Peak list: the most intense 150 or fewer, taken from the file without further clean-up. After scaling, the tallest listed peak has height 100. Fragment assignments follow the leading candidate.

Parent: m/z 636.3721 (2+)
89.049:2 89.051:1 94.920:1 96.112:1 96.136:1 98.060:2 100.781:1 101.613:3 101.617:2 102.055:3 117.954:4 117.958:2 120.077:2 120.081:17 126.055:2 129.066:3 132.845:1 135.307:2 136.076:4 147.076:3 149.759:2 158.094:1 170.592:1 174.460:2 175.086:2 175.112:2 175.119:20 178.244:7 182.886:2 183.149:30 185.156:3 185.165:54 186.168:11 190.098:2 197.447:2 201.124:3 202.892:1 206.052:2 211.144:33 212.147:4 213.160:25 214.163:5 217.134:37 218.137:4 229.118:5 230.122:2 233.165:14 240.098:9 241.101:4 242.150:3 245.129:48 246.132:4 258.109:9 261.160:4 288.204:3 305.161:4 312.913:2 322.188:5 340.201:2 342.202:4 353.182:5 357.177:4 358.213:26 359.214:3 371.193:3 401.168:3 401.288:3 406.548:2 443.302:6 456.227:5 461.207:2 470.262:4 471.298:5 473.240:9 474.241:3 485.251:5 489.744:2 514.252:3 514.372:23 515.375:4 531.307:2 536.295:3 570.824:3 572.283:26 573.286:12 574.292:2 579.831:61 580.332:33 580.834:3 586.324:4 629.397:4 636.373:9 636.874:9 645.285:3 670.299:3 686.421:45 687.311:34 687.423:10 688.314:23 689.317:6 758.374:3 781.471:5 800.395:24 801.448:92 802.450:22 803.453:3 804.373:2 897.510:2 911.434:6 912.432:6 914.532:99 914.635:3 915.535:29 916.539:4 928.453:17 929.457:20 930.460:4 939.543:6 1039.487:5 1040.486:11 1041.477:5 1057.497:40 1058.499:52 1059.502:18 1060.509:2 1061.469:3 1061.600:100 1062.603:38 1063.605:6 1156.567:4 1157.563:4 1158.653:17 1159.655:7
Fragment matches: 175.119 is y1 +R; 288.204 is y2 +L; 401.288 is y3 +L; 514.372 is y4 +I; 629.397 is y5 +D; 686.421 is y6 +G; 801.448 is y7 +D; 914.532 is y8 +I; 1061.600 is y9 +F; 531.307 is y9++; 1158.653 is y10 +P; 579.831 is y10++; 211.144 is b2 +LP; 358.213 is b3 +F; 471.298 is b4 +I; 586.324 is b5 +D; 758.374 is b7 +GD; 158.094 is y1-NH3; 897.510 is y8-NH3; 570.824 is y10-H2O++; 340.201 is b3-H2O; 183.149 is a2; 443.302 is a4; 636.373 is p++; 201.124 is int ID-CO; 217.134 is int PF-CO; 229.118 is int ID; 233.165 is int FI-CO; 245.129 is int PF; 261.160 is int FI; 342.202 is int DIL; 401.168 is int IDGD; 473.240 is int PFID; 645.285 is int PFIDGD; 120.081 is immonium F; 212.147 is b2 iso1; 218.137 is int PF-CO iso1; 230.122 is int ID iso1; 246.132 is int PF iso1; 359.214 is b3 iso1; 474.241 is int PFID iso1; 515.375 is y4 iso1; 580.332 is y10++ iso1; 580.834 is y10++ iso2; 636.874 is p++ iso1; 687.423 is y6 iso1; 802.450 is y7 iso1; 803.453 is y7 iso2; 915.535 is y8 iso1; 916.539 is y8 iso2; 1062.603 is y9 iso1; 1063.605 is y9 iso2; 1159.655 is y10 iso1
Interpretation: LPFIDGDILLR (very strong)
Chemical formula: C60H98N14O16; Precursor mass error: +0.9 ppm; Explained intensity: 62%; Cleavages seen: 10 of 10

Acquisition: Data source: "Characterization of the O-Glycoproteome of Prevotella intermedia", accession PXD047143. Origin (species): Prevotella intermedia ATCC 25611 = DSM 20706. Sample conditions: strain: ATCC 25611. The proteins were cleaved with trypsin. Instrument: Orbitrap Fusion Lumos; fragmentation: HCD.